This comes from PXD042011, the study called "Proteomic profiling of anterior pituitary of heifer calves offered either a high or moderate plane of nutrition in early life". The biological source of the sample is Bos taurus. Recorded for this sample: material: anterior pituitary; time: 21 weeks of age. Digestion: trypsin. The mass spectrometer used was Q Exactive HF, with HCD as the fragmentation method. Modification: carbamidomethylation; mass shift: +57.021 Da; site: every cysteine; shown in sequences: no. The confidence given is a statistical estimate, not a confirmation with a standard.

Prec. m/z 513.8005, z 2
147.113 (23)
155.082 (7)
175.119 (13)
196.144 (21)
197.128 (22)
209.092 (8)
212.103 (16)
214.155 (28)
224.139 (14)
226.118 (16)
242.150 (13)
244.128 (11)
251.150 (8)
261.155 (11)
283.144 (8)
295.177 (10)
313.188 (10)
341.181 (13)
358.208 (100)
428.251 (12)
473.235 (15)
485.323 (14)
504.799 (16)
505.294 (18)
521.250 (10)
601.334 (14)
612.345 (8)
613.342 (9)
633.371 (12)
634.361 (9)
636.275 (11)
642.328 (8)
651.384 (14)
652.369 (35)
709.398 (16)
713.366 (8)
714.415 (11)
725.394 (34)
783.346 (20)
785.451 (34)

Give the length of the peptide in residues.
9 amino acid residues.

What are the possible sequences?
* QLALKDPNK	99%

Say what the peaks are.
ion	m/z
y1	147.113
y2	261.155
y3	358.208
y4	473.235
y5	601.334
y6	714.415
y7	785.451
b2	242.150
b3	313.188
y2-NH3	244.128
y3-NH3	341.181
b2-H2O	224.139
b3-H2O	295.177
b6-H2O	651.384
b6-NH3	652.369
a2	214.155
precursor-H2O 2+	504.799
internal-PN	212.103
internal-ALKD	428.251

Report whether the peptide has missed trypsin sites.
Yes, 1; the enzyme did not cut after K5.

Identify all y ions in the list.
y1, y2, y3, y4, y5, y6 and y7.